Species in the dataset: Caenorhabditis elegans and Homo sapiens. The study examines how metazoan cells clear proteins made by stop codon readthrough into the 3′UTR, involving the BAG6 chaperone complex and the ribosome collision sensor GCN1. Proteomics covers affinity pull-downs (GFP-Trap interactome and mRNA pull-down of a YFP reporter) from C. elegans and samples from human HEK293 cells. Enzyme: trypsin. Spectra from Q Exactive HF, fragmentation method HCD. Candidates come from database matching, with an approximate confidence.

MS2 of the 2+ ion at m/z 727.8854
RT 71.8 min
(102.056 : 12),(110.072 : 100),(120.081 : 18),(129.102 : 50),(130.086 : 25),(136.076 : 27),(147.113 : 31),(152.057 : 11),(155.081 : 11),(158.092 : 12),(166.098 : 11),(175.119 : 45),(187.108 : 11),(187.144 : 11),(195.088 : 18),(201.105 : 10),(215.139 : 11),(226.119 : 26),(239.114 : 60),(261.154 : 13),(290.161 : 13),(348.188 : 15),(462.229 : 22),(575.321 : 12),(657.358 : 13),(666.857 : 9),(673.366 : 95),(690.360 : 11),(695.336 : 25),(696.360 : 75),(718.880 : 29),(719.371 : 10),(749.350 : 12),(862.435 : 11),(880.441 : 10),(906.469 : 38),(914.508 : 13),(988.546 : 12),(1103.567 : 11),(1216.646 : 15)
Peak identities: 147.113 = y1; 261.154 = y2; 348.188 = y3; 462.229 = y4; 575.321 = y5; 988.546 = y10; 1103.567 = y11; 1216.646 = y12; 239.114 = b2; 880.441 = b9; 129.102 = y1-H2O; 130.086 = y1-NH3; 914.508 = y9-NH3; 749.350 = b8-H2O; 862.435 = b9-H2O; 718.880 = precursor-H2O^2+; 719.371 = precursor-NH3^2+; 187.144 = internal TL-CO; 215.139 = internal TL; 110.072 = H immonium
ID: HTLDGAATLLNSNK
Est. probability: 99%
Theoretical neutral mass: 1453.7525 Da; Share of listed intensity explained: 49%; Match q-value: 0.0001; Protein: MOB-like protein phocein (mob-4, P34349)